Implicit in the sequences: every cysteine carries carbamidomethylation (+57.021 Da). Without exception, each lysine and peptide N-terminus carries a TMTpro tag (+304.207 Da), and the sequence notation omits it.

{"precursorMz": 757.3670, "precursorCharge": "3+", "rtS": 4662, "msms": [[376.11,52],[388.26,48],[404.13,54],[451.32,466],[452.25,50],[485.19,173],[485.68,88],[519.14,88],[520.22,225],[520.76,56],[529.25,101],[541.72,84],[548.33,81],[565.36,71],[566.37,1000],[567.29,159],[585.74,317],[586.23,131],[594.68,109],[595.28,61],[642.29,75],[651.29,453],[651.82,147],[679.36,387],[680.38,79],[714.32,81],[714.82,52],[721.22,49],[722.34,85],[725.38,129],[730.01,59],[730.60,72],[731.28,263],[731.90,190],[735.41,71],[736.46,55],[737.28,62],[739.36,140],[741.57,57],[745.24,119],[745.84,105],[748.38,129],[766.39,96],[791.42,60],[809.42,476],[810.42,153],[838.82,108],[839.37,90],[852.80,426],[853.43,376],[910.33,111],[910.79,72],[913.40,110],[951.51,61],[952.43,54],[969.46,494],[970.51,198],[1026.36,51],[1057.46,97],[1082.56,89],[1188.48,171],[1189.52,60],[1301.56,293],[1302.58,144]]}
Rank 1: GM[Oxidation]GLSM[Oxidation]GSMICGWDK, 98%
Mods: oxidation on M2 and oxidation on M6
Calculated monoisotopic mass: 2269.0860 Da
Precursor mass error: -3.0 ppm
Share of listed intensity explained: 70%
Bond coverage: 9 of 14
Measured neutral mass: 2269.079 Da
Order not shown by the fragments: G1-S5, G12-W13
Identified fragments: y1 451.32, y1 iso1 452.25, y5^2+ 485.19, b7^2+ 485.68, b8-18^2+ 520.22, b8^2+ 529.25, y6^2+ 541.72, y2-18 or b3-18 548.33, y2 566.37, y2 iso1 567.29, b9-18^2+ 585.74, b9^2+ 594.68, b10^2+ or y8^2+ 651.29, b4 or y9^2+ 679.36, b11-18^2+ 722.34, b11^2+ 731.28, y3-17 735.41, b5-18 748.38, b5 766.39, y4-18 791.42, y4 809.42, y4 iso1 810.42, y12^2+ or b13^2+ 852.80, b14^2+ 910.33, b6 913.40, y5-18 951.51, y5 969.46, b8 1057.46, y6 1082.56, b9 1188.48, b9 iso1 1189.52, b10 1301.56, b10 iso1 1302.58

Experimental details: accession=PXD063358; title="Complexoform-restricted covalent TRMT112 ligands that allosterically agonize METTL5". The specimen is from Homo sapiens. Conditions of this sample: strain: Ramos; material: cells; extract: streptavidin enrichment of probe-labelled proteins (protein-directed ABPP); method: TMT multiplex, MS3, Orbitrap; multiplexed conditions: DMSO or competitors FWG-1A, FWG-1B, FWG-2A, FWG-2B (50 µM, 3 h) followed by alkyne probes FWG-3A, FWG-3B, FWG-4A, FWG-4B (10 µM, 1 h); fraction: 09. The peptides come from proteins digested with trypsin. The fragments were produced by CID. Fragment masses are of low resolution, good to about 0.5 m/z.